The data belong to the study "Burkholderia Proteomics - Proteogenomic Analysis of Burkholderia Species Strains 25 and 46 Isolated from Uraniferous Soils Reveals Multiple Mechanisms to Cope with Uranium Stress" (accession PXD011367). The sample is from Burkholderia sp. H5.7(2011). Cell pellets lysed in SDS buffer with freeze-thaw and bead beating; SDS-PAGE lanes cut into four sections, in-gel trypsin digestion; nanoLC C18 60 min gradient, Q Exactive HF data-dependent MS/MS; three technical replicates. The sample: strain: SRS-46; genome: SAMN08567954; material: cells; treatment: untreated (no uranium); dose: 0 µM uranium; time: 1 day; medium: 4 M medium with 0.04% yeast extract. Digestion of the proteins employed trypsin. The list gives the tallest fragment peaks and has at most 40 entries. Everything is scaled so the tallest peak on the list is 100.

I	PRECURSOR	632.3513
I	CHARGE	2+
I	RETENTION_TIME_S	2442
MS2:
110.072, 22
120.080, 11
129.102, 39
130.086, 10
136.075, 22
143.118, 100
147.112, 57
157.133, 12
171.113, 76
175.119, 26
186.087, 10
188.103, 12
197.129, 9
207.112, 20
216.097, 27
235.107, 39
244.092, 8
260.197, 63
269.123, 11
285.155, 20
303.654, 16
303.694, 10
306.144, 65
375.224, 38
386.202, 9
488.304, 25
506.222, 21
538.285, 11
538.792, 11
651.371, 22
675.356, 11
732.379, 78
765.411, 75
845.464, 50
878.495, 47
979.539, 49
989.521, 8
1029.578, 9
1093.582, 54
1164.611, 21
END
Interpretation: VANTLNYLDIK (confident)
Formula: C57H94N14O18
Explained intensity: 67%
Order not shown by the fragments: none
Interpreted peaks: {"129.102": "y1-H2O", "130.086": "y1-NH3", "136.075": "immonium Y", "143.118": "a2", "147.112": "y1", "171.113": "b2", "186.087": "int(AN)", "188.103": "int(NT-CO)", "216.097": "int(NT)", "260.197": "y2", "285.155": "b3", "375.224": "y3", "386.202": "b4", "488.304": "y4", "506.222": "int(NYLD)", "538.285": "y9-H2O^2", "538.792": "y9-NH3^2", "651.371": "y5", "765.411": "y6", "878.495": "y7", "979.539": "y8", "1093.582": "y9", "1164.611": "y10"}
Probable second peptide in the scan: AYAIIGQGMIAR/2 at m/z 632.35, with y1 175.119, b2 235.107, b3 306.144, y6 675.356, y7 732.379, y8 845.464, y10 1029.578